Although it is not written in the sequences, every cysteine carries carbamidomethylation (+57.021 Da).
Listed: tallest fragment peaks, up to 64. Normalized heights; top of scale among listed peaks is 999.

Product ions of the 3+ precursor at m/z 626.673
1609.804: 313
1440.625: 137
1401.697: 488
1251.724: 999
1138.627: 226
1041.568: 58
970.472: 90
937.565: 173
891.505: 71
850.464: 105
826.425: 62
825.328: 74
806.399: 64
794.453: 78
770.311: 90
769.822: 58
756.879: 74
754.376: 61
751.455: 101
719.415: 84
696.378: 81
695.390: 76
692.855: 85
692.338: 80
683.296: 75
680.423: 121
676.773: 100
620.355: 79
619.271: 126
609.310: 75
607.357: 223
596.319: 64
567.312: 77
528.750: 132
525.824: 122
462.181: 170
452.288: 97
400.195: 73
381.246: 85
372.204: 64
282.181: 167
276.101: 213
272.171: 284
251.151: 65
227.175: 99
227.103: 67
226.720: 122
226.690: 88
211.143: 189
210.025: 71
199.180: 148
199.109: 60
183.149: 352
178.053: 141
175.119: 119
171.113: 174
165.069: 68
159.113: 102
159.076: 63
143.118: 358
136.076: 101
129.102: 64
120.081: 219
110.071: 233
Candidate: ILLHPSTEHMVAQVFR
Estimated confidence: confident, 99%
Modified residues: none; Elemental formula: C85H136N24O22S; Calculated monoisotopic mass: 1876.9982 Da; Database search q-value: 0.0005; Protein match: Activating molecule in BECN1-regulated autophagy protein 1 (AMBRA1, Q9C0C7); Residues: 965-980; Protein's organism: Homo sapiens; Measured neutral mass: 1876.997 Da
Annotated peaks: y1 at 175.119; y5 at 620.355; y6 at 719.415; y7 at 850.464; y10(2+) at 609.310; y12 at 1401.697; y14(2+) at 826.425; b2 at 227.175; b8 at 891.505; y12-H2O(2+) at 692.338; a2 at 199.180; imm H at 110.071; imm F at 120.081

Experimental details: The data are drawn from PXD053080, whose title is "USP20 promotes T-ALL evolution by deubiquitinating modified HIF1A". Sample organism: Homo sapiens. Recorded for this sample: material: cell lysate immunoprecipitate; genotype: USP20-Flag overexpression; treatment: anti-Flag (USP20-Flag) pull-down. Enzymatic digestion was performed using trypsin. Instrument | Orbitrap Exploris 480. Peaks come from MaxQuant's processed lists, in which most multiply charged fragments are given as 1+.